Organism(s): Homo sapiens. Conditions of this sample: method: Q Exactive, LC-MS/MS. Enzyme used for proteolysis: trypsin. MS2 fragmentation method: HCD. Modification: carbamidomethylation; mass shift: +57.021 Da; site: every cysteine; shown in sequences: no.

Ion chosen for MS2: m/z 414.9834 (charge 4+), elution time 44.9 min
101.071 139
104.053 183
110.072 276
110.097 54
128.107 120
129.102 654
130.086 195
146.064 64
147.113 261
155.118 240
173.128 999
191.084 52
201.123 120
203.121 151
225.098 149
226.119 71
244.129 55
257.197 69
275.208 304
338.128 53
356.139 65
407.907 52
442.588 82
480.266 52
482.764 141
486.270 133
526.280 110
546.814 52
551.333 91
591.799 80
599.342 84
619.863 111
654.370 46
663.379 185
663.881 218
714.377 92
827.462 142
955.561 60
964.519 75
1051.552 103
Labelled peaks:
y1 +K: 147.113
y2 +K: 275.208
y9²⁺: 551.333
y10²⁺ +H: 619.863
y11²⁺ +S: 663.379
y11³⁺: 442.588
y12³⁺ +M: 486.270
b2 +TV: 201.123
y1-H2O: 129.102
y1-NH3: 130.086
y2-H2O: 257.197
y11-H2O²⁺: 654.370
a2: 173.128
int SH: 225.098
int DK: 244.129
int MSH-H2O: 338.128
int MSH: 356.139
M immonium: 104.053
H immonium: 110.072
y11²⁺ M+1: 663.881
Sequence: TVMSHLDRTILDKK [90%]
Calculated mass: 1655.9029 Da
Intensity explained: 69%
Species: Homo sapiens
Neutral mass: 1655.904 Da
Stretches of unproven order: T1-V2, L6-D12